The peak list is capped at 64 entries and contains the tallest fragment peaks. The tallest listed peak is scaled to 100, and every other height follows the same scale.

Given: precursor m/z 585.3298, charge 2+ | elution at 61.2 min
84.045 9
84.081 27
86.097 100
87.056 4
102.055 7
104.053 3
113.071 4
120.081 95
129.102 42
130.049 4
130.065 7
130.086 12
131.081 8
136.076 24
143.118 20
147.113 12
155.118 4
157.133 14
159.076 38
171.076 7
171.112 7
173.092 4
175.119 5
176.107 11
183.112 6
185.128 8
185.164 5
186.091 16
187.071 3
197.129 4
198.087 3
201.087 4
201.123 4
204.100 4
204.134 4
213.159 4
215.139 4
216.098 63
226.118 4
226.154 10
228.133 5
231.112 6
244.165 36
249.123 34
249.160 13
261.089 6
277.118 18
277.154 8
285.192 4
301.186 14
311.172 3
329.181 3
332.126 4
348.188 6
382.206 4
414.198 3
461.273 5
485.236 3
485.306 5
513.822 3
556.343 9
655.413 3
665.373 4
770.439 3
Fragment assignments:
* 147.113 = y(1)+
* 244.165 = y(2)+
* 485.306 = y(5)+
* 556.343 = y(6)+
* 655.413 = y(7)+
* 770.439 = y(8)+
* 159.076 = b(2)+
* 216.098 = b(3)+
* 329.181 = b(4)+
* 129.102 = y(1)-H2O+
* 130.086 = y(1)-NH3+
* 226.154 = y(2)-H2O+
* 198.087 = b(3)-H2O+
* 311.172 = b(4)-H2O+
* 382.206 = b(5)-H2O+
* 131.081 = a(2)+
* 301.186 = a(4)+
* 228.133 = int. GGL
* 84.081 = imm(K-NH3)
* 86.097 = imm(L/I)
Sequence: TGGLADVAGALPK (99%)
PTMs: none; Elemental formula: C51H88N14O17; Error: -0.1 ppm; Explained intensity: 49%; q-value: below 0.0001; Protein: Glycogen synthase (glgA, A0A0B6AX01); Protein's organism: Priestia megaterium; Measured neutral mass: 1168.645 Da; Residues whose order the peaks leave open: T1-G2, G9-L11

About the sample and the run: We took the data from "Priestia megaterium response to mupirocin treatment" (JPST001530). The biological source of the sample is Priestia megaterium NBRC 15308 = ATCC 14581. Sample details: strain: NBRC 15308 (ATCC 14581). Digested with trypsin. Mass spectrometer: Q Exactive.